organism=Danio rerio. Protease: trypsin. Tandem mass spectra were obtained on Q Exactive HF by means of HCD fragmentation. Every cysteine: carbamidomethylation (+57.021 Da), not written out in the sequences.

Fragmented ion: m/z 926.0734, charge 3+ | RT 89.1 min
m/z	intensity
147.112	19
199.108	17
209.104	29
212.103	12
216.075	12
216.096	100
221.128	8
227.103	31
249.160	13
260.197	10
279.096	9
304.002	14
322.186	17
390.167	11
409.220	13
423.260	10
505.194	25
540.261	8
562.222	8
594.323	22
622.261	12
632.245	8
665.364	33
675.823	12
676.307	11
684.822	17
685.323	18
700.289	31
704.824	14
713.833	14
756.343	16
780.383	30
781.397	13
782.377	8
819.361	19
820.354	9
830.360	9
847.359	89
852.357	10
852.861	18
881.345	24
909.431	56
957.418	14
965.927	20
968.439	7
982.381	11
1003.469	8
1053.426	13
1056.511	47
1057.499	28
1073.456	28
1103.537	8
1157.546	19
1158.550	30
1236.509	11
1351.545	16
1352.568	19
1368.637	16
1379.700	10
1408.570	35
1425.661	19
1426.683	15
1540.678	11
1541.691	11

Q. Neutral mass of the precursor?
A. Applying (m/z − 1.00728) × 3 yields 2775.198 Da.

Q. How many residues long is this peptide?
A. 24 residues in total.

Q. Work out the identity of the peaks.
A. y1 (147.112), y2 (260.197), y3 (423.260), y5 (594.323), y6 (665.364), y7 (780.383), y8 (909.431), y9 (1056.511), y10 (1157.546), y12 (1368.637), y12++ (684.822), y13 (1425.661), y14 (1540.678), b2 (209.104), b3 (322.186), b4 (409.220), b5 (540.261), b6 (700.289), b7 (847.359), b9 (1073.456), b10 (1236.509), b11 (1351.545), b12 (1408.570), y12-H2O++ (675.823), y12-NH3++ (676.307), y13-NH3++ (704.824), b15-NH3++ (852.357), a7 (819.361), internal PE-CO (199.108), internal PN (212.103), internal NT (216.096), internal PE (227.103), internal YD (279.096), internal PEY (390.167), internal PEYD (505.194), y12++ iso1 (685.323), b15-NH3++ iso1 (852.861), y14 iso1 (1541.691)

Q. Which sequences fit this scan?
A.
1) AHLSMCFPEYDGPNTFEDAGNYIK 99%